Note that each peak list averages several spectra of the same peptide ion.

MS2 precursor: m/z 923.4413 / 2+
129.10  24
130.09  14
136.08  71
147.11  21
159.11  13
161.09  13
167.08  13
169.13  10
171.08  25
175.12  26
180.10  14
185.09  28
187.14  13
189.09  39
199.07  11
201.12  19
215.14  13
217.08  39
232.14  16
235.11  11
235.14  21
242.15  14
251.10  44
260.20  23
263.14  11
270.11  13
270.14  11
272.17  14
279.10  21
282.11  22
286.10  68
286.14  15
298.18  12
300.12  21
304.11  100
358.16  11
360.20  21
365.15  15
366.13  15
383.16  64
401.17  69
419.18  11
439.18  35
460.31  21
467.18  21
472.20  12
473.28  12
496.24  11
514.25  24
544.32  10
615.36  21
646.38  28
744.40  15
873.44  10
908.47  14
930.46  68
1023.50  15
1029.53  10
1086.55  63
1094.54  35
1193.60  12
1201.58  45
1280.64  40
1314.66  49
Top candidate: TSDYVSVADFDGETVLK
Probability correct: 0.99
PTMs: none
Cleavages seen: 12 of 16
Fragment ions: b3 at 304.11; immonium Y at 136.08; b3-H2O at 286.10; y12 at 1280.64; b2 at 189.09; a4 at 439.18; y10 at 1094.54; y6 at 646.38; b2-H2O at 171.08; y1-H2O at 129.10; y2 at 260.20; y4 at 460.31; b4 at 467.18; y1 at 147.11; y9 at 1023.50; VAD internal at 286.14; SDY internal at 366.13; y8 at 908.47; y1-NH3 at 130.09; a2 at 161.09; y11 at 1193.60

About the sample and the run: The sample was taken from Escherichia coli. Fragmentation was done with HCD.